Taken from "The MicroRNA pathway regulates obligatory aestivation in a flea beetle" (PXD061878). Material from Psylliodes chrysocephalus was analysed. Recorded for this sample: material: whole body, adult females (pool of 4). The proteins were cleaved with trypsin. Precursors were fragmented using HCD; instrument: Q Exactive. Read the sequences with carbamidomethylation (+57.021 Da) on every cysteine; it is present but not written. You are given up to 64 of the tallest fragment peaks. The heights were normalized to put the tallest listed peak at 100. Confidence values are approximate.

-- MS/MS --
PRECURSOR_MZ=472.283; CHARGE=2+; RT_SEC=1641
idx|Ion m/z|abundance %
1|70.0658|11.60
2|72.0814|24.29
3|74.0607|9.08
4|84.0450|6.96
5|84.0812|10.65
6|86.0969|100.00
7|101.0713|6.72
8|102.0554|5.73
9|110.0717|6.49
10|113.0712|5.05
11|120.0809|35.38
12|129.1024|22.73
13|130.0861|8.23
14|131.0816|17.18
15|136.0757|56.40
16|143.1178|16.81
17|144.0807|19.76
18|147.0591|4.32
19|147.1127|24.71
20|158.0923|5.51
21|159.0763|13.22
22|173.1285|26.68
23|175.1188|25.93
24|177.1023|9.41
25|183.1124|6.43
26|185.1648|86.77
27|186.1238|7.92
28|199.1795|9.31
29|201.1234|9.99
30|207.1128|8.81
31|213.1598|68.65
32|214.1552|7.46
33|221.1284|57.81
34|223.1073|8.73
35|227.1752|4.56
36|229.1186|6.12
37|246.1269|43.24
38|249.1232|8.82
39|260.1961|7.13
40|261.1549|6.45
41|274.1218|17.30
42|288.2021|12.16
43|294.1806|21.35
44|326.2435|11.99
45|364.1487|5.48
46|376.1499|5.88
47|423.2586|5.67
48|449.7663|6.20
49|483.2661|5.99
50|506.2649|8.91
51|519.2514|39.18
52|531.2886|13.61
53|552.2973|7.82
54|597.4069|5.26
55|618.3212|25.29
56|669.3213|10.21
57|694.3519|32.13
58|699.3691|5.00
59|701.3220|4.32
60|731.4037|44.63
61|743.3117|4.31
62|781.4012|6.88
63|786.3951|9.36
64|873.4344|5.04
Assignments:
  175.1188 y1
  519.2514 y5
  618.3212 y6
  731.4037 y7
  213.1598 b2
  326.2435 b3
  158.0923 y1-NH3
  185.1648 a2
  72.0814 imm V
  86.0969 imm L/I
Call: IVLVSAADR (confidence 95%)
Mods: none | Theoretical neutral mass: 942.5498 Da | Matched intensity: 38% | Backbone bonds with an ion: 4 of 8 | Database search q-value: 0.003 | Protein: Uncharacterized protein (PSYICH_LOCUS5490, A0A9P0G9A7)